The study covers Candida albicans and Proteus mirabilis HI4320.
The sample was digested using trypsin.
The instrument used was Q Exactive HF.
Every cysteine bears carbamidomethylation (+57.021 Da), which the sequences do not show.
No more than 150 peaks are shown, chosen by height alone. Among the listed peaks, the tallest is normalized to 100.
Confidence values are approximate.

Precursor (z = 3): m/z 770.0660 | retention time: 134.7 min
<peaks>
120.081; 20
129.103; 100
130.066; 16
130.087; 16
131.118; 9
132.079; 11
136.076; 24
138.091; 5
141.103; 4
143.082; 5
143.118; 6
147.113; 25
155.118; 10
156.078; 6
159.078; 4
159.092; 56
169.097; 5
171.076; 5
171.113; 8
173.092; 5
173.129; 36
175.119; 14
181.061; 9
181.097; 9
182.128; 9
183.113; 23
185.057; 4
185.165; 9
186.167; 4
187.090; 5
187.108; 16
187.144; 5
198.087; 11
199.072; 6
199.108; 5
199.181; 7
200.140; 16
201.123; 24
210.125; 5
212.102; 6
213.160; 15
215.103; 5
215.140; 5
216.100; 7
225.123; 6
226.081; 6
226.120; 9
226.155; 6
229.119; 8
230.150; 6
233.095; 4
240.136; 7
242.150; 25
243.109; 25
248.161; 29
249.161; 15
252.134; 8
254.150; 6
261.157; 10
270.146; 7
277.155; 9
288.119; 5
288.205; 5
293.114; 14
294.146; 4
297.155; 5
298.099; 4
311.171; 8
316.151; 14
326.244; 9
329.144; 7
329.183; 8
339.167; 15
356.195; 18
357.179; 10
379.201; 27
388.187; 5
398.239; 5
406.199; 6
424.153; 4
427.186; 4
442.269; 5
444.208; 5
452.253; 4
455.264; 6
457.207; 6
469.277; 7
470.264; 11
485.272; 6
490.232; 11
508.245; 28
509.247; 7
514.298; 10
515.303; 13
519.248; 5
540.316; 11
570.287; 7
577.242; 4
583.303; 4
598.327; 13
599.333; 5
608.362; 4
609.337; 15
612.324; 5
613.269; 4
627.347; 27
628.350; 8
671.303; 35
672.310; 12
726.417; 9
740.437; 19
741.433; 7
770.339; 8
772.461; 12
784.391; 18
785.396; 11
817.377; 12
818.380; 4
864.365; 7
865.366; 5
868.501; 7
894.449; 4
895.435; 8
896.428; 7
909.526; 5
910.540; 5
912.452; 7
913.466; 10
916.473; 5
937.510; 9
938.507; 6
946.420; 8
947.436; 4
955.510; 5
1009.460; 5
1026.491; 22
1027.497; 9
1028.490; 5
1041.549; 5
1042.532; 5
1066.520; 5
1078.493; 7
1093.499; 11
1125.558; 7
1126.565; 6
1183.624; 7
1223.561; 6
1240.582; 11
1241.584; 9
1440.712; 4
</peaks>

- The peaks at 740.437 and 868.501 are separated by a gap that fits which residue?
  Delta = 128.064; match: glutamine (Q) (residue mass 128.059).

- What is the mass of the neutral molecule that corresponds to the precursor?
  Evaluating 3 × (m/z − 1.00728) gives 2307.176 Da.

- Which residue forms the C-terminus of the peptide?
  Residue: lysine (K).

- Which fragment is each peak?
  {"147.113": "y1", "248.161": "y2", "379.201": "y3", "508.245": "y4", "671.303": "y5", "784.391": "y6", "912.452": "y7", "1026.491": "y8", "1125.558": "y9", "1240.582": "y10", "1440.712": "y12", "143.082": "b2", "469.277": "b5", "540.316": "b6", "627.347": "b7", "740.437": "b8", "868.501": "b9", "955.510": "b10", "1183.624": "b12", "129.103": "y1-H2O", "130.087": "y1-NH3", "230.150": "y2-H2O", "181.097": "y3-H2O++", "490.232": "y4-H2O", "894.449": "y7-H2O", "895.435": "y7-NH3", "1009.460": "y8-NH3", "1223.561": "y10-NH3", "254.150": "b3-NH3", "452.253": "b5-NH3", "609.337": "b7-H2O", "937.510": "b10-H2O", "252.134": "int(PTA-H2O)", "270.146": "int(PTA)", "311.171": "int(SLQ-H2O)", "316.151": "int(SLD)", "329.144": "int(DVN)", "329.183": "int(SLQ)", "356.195": "int(NQL)", "357.179": "int(PTAS)", "388.187": "int(LYE-H2O)", "398.239": "int(AKPT)", "406.199": "int(LYE)", "424.153": "int(YEM)", "442.269": "int(LQSL)", "444.208": "int(QSLD)", "455.264": "int(VNQL)", "457.207": "int(DVNQ)", "470.264": "int(PTASL)", "136.076": "immonium Y", "509.247": "y4 isotope", "628.350": "b7 isotope", "672.310": "y5 isotope", "785.396": "y6 isotope", "938.507": "b10-H2O isotope", "1027.497": "y8 isotope", "1126.565": "y9 isotope", "1241.584": "y10 isotope"}

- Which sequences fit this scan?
  AAKPTASLQSLDVNQLYEMTK
Estimated confidence: 99%

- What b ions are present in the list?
  b2, b5, b6, b7, b8, b9, b10 and b12.